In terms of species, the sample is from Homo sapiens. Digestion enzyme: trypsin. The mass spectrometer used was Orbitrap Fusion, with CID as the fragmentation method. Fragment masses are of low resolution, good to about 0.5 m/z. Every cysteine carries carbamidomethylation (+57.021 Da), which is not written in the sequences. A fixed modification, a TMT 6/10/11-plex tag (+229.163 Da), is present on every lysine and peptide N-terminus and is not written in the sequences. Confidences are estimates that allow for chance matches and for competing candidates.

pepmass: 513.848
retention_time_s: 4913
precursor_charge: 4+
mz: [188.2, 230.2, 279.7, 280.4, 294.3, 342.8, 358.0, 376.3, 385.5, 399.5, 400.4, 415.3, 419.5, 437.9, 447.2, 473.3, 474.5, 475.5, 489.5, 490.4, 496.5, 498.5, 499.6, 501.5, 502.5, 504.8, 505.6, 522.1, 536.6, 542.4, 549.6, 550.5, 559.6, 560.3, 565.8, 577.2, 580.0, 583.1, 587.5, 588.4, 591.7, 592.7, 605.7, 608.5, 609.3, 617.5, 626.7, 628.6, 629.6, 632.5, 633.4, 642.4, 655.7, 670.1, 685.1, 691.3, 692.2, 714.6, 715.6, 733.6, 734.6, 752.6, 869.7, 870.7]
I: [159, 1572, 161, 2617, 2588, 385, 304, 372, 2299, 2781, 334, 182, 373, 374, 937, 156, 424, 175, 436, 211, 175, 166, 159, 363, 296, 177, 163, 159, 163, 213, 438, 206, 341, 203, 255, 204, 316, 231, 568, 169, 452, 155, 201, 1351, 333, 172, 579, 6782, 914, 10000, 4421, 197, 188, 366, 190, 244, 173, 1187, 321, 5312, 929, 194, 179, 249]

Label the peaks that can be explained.
628.6 is y7(2+), 733.6 is y9(2+), 399.5 is b3(2+), 294.3 is b1(2+), 714.6 is y4, 447.2 is b6(3+), 587.5 is b1, 489.5 is y2, 342.8 is b2(2+), 376.3 is y1, 670.1 is b6(2+), 559.6 is a1, 715.6 is y4 isotope, 580.0 is y6(2+), 588.4 is b1 isotope

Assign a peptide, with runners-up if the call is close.
KPIPSKPQLK
Match confidence: confident
Other candidates: none

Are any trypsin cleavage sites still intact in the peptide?
No missed sites.

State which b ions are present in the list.
b1, b2, b3 and b6.